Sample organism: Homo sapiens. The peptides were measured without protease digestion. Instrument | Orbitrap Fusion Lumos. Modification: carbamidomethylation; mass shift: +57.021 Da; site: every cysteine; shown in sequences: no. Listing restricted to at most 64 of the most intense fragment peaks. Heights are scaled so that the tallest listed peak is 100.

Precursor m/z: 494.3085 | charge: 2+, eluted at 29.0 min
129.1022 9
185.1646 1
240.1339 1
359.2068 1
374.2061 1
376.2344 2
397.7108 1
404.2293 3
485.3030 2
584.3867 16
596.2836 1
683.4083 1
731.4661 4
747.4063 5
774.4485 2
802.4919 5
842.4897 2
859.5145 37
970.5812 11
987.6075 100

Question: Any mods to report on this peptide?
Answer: No modifications to list.

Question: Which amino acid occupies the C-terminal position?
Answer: Lysine (K)

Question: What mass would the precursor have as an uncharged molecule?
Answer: Applying (m/z − 1.00728) × 2 yields 986.602 Da.

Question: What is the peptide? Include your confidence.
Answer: KGAFPARLK
Estimated probability: 0.99

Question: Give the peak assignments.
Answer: {"584.3867": "y5", "802.4919": "y7 +AF", "859.5145": "y8 +G", "404.2293": "b4", "129.1022": "y1-H2O", "842.4897": "y8-NH3", "240.1339": "b3-NH3", "376.2344": "a4", "485.3030": "parent-H2O 2+", "987.6075": "parent"}

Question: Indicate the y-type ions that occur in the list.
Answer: y5, y7 and y8.

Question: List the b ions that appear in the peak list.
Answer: b4.

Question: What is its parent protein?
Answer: Tyrosine-protein phosphatase non-receptor type 9 (PTPN9, P43378), residues 176 to 184.

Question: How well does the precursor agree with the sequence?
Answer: The expected m/z is 494.3085, making the error -0.1 ppm.